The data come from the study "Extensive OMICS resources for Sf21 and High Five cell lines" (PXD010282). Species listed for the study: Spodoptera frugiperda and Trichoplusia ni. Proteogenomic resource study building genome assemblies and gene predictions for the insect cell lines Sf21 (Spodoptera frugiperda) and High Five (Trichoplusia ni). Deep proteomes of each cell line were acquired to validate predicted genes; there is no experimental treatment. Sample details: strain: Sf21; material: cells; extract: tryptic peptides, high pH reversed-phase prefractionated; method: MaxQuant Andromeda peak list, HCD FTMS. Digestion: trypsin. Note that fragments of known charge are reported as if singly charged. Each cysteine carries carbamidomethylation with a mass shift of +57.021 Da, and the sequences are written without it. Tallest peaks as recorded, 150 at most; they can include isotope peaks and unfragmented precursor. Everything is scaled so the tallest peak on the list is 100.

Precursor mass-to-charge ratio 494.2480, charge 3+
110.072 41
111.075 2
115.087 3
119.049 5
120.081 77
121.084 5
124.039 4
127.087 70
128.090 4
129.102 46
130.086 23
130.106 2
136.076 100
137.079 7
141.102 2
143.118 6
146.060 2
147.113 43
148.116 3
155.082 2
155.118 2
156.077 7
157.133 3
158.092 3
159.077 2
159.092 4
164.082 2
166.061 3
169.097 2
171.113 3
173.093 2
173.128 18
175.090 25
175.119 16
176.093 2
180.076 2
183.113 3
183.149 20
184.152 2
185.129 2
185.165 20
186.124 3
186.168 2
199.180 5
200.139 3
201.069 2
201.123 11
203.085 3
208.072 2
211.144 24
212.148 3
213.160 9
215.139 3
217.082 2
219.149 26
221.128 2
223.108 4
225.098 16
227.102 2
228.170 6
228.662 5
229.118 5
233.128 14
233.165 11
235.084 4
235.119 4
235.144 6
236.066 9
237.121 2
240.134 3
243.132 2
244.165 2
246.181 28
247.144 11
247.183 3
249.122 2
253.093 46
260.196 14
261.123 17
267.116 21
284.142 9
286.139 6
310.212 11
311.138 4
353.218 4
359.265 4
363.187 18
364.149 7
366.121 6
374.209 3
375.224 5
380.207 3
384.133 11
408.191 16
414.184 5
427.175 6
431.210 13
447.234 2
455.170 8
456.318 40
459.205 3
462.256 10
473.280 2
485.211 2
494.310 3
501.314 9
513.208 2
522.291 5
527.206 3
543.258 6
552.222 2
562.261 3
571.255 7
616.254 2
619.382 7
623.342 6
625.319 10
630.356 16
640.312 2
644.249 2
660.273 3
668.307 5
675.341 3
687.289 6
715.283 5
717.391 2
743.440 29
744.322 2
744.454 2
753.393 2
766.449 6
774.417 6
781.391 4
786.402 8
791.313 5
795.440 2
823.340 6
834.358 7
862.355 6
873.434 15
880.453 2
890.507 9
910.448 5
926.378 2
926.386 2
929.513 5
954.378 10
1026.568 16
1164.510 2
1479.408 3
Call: AMDHPYFYPIVK
P(correct): 0.99
Modifications: none | Molecular formula: C72H101N15O17S | Precursor mass error: +0.1 ppm | Bond coverage: 9 of 11 | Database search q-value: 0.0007 | Peptide ends: one end was not made by the enzyme | Stretches of unproven order: A1-M2, D3-H4
Ion assignments:
- 110.072: imm(H)
- 111.075: imm(H)+i
- 120.081: imm(F)
- 121.084: imm(F)+i
- 129.102: y1-18
- 130.086: y1-17
- 130.106: y1-18+i
- 136.076: imm(Y)
- 137.079: imm(Y)+i
- 147.113: y1
- 148.116: y1+i
- 175.090: a2
- 176.093: a2+i
- 203.085: b2
- 228.170: y2-18
- 228.662: y4(2+)
- 246.181: y2
- 247.183: y2+i
- 310.212: int(PIV)
- 359.265: y3
- 374.209: int(YPI)
- 384.133: int(MDH)
- 408.191: int(PYF)
- 427.175: a4
- 455.170: b4
- 456.318: y4
- 513.208: b8(2+)
- 552.222: b5
- 571.255: int(PYFY)
- 619.382: y5
- 668.307: int(PYFYP)
- 687.289: a6
- 715.283: b6
- 766.449: y6
- 781.391: int(PYFYPI)
- 834.358: a7
- 862.355: b7
- 929.513: y7
- 1026.568: y8